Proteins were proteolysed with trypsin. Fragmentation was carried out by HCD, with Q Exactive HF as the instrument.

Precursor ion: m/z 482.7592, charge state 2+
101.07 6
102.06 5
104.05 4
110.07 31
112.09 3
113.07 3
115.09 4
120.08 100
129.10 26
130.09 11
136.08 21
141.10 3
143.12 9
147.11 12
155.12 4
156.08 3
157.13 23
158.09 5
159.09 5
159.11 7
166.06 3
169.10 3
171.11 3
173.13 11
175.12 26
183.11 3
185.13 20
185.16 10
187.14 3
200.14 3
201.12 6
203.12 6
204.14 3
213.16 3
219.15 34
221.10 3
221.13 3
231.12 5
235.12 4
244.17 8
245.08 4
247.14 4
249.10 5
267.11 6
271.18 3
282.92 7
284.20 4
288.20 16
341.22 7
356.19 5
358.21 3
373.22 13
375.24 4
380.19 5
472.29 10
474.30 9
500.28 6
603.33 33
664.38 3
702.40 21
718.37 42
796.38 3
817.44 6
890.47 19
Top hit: FVDEVSIR
Reliability: confident
Modifications: none
Formula: C43H69N11O14
Matched intensity: 42%
Bond coverage: 6 of 7
Precursor neutral mass: 963.504 Da
Residues whose order the peaks leave open: D3-E4
Peak labels: 120.08: imm(F); 718.37: y6; 219.15: a2; 175.12: y1; 288.20: y2; 173.13: internal-SI-CO; 474.30: y4; 201.12: internal-SI; 817.44: y7; 102.06: imm(E); 158.09: y1-NH3; 375.24: y3; 247.14: b2; 245.08: internal-DE; 183.11: internal-SI-H2O; 358.21: y3-NH3; 112.09: imm(R-NH3); 271.18: y2-NH3